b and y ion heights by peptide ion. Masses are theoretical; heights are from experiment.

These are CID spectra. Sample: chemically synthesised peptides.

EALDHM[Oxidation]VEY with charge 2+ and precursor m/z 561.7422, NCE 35
471.205;100 <b8++>
941.403;99 <b8>
812.361;58 <b7>
182.081;54 <y1>
461.702;54 <y7++>
311.124;24 <y2>
809.313;8 <y6>
922.398;8 <y7>
406.684;5 <b7++>
713.292;4 <b6>
201.087;2 <b2>
694.286;2 <y5>
357.150;1 <b6++>

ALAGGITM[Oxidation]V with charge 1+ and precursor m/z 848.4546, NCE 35
731.376;100 <b8>
664.333;99 <y7>
366.169;67 <y3>
593.296;60 <y6>
483.293;55 <b6>
584.340;50 <b7>
370.208;15 <b5>
536.275;15 <y5>
479.253;8 <y4>
265.122;7 <y2>
777.417;2 <y8>

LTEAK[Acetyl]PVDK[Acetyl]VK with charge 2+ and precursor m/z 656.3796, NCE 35
727.435;100 <y6>
585.324;38 <b5>
897.540;18 <y7>
549.314;14 <y9++>
968.578;11 <y8>
415.219;6 <b4>
531.314;6 <y4>
599.838;6 <y10++>
1165.646;6 <b10>
416.287;5 <y3>
1097.620;5 <y9>
781.445;3 <b7>
344.182;2 <b3>
449.274;2 <y7++>
630.382;2 <y5>
896.472;2 <b8>
1066.578;2 <b9>
215.139;1 <b2>
484.792;1 <y8++>

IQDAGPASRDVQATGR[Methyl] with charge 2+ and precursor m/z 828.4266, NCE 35
650.342;100 <y13++>
645.368;17 <y6>
1011.485;15 <b10>
707.855;6 <y14++>
614.823;4 <y12++>
655.328;4 <b13++>
760.395;4 <y7>
546.299;2 <y5>
586.313;2 <y11++>
1110.554;2 <b11>
1238.612;2 <b12>
1309.650;2 <b13>
1467.719;2 <b15>
418.241;1 <y4>
771.885;1 <y15++>
896.458;1 <b9>

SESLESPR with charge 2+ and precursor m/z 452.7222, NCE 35
688.362;100 <y6>
217.082;44 <b2>
488.246;38 <y4>
359.204;33 <y3>
601.330;14 <y5>
417.198;13 <b4>
546.241;13 <b5>
304.114;10 <b3>
344.685;8 <y6++>
272.172;7 <y2>
409.206;5 <y7++>
301.169;4 <y5++>
633.273;4 <b6>
175.119;3 <y1>
244.627;2 <y4++>
730.325;1 <b7>
817.405;1 <y7>

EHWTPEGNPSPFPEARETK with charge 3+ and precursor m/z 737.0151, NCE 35
828.405;100 <y15++>
971.968;69 <y17++>
878.929;38 <y16++>
537.783;12 <y9++>
715.357;11 <y13++>
1074.558;11 <y9>
453.188;7 <b3>
629.825;7 <y11++>
830.437;7 <y7>
554.236;5 <b4>
267.109;4 <b2>
981.442;4 <b17++>
415.722;3 <y7++>
780.331;3 <b6>
951.396;3 <b8>
248.160;2 <y2>
604.341;2 <y5>
686.846;2 <y12++>
977.505;1 <y8>
1031.966;1 <b18++>
1135.480;1 <b10>

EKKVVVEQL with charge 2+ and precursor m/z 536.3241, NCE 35
471.803;100 <y8++>
683.445;100 <b6>
260.160;75 <y2>
389.203;75 <y3>
470.777;75 <b8++>
584.377;75 <b5>
812.488;75 <b7>
243.158;50 <b4++>
488.271;50 <y4>
814.503;50 <y7>
485.308;25 <b4>
587.340;25 <y5>

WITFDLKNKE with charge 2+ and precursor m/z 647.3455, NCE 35
994.520;100 <y8>
573.819;50 <b9++>
497.764;35 <y8++>
631.377;29 <y5>
300.171;26 <b2>
746.404;23 <y6>
893.473;20 <y7>
401.218;16 <b3>
518.293;15 <y4>
390.198;12 <y3>
554.306;11 <y9++>
663.314;8 <b5>
1018.536;8 <b8>
548.287;6 <b4>
776.398;6 <b6>
904.493;6 <b7>
509.771;5 <b8++>
1146.631;5 <b9>
276.155;4 <y2>
1107.604;4 <y9>
373.706;3 <y6++>
316.192;2 <y5++>
447.240;1 <y7++>

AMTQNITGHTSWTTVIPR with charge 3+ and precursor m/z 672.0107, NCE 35
906.474;100 <y16++>
599.322;79 <y10++>
872.499;69 <y7>
585.372;65 <y5>
686.420;60 <y6>
484.324;56 <y4>
385.256;46 <y3>
791.920;44 <y14++>
715.330;40 <b13++>
815.388;38 <b15++>
627.833;35 <y11++>
765.854;27 <b14++>
734.899;23 <y13++>
272.172;19 <y2>
571.767;12 <b11++>
659.318;12 <b6>
678.357;12 <y12++>
855.950;12 <y15++>
959.531;8 <y8>
1142.526;8 <b11>
436.753;6 <y7++>
528.251;6 <b10++>
760.366;6 <b7>
304.133;4 <b3>
343.713;4 <y6++>
546.234;4 <b5>
920.457;4 <b17++>
954.446;4 <b9>
1060.579;4 <y9>
664.806;2 <b12++>
1328.605;2 <b12>

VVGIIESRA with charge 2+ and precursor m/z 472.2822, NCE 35
427.758;100 <b8++>
575.315;77 <y5>
745.420;70 <y7>
369.250;46 <b4>
462.231;27 <y4>
199.144;24 <b2>
333.188;13 <y3>
482.334;9 <b5>
256.166;8 <b3>
611.376;6 <b6>
373.214;4 <y7++>
688.399;4 <y6>
246.156;3 <y2>
422.748;3 <y8++>
844.489;2 <y8>
854.509;2 <b8>
698.408;1 <b7>

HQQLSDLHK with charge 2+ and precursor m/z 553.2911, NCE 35
709.326;100 <b6>
512.283;70 <y4>
822.410;62 <b7>
480.238;56 <b8++>
840.457;54 <y7>
397.256;51 <y3>
266.125;33 <b2>
968.516;21 <y8>
959.469;19 <b8>
712.399;17 <y6>
507.267;16 <b4>
599.315;14 <y5>
484.762;11 <y8++>
284.172;10 <y2>
394.183;5 <b3>
594.299;3 <b5>
254.137;2 <b4++>